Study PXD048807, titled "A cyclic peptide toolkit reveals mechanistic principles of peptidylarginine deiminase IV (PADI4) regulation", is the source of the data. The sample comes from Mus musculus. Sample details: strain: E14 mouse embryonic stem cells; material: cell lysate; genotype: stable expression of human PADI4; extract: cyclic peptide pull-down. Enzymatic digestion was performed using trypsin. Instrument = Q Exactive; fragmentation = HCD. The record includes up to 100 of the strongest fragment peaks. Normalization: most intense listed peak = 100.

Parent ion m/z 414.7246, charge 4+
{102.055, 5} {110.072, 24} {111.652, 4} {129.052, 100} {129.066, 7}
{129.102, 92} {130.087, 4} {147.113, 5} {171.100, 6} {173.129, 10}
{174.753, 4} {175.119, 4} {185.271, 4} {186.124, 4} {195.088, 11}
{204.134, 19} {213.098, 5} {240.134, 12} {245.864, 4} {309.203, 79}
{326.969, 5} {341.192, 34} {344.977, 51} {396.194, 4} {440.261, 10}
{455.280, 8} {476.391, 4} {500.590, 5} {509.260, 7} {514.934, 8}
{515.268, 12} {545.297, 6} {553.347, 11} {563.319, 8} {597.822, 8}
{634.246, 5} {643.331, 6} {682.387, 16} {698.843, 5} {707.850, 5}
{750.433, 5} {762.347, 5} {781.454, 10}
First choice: IKEC(cam)SEKVELVHGK (confidence 99%)
Matched intensity: 45% | Protein: Cytoskeleton-associated protein 5 (Ckap5, A2AGT5) | Residues: 490-503 | Measured neutral mass: 1654.869 Da | Stretches of unproven order: S5-E6
What each peak is: 102.06: imm. E | 110.07: imm. H | 129.10: y1-H2O+ | 130.09: y1-NH3+ | 147.11: y1+ | 171.10: y3++ | 186.12: y2-H2O+ | 204.13: y2+ | 341.19: y3+ | 440.26: y4+ | 455.28: y8++ | 514.93: y13+++ | 515.27: y13+++ 13C | 553.35: y5+ | 563.32: y10++ | 643.33: y11++ | 682.39: y6+ | 698.84: y12-H2O++ | 707.85: y12++ | 781.45: y7+